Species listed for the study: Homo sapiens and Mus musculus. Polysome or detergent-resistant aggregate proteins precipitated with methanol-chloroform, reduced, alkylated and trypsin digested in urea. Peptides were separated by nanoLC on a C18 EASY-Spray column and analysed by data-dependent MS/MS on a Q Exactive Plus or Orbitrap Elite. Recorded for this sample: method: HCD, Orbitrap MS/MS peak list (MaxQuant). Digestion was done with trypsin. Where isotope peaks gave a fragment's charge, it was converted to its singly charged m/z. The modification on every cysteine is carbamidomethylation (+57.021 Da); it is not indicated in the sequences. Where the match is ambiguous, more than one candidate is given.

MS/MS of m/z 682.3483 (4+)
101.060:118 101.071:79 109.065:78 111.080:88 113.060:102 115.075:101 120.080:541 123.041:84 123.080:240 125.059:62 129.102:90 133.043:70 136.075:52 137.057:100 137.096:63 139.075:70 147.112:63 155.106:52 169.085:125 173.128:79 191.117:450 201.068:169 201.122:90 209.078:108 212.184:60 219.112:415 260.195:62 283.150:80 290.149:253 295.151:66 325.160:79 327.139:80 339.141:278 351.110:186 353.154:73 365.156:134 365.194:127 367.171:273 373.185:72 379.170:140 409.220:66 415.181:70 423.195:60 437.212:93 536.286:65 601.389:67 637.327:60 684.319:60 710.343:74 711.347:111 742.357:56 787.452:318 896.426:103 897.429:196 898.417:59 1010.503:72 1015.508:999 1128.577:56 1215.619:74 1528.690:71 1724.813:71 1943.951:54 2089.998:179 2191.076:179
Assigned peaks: no assignments
First choice: unassigned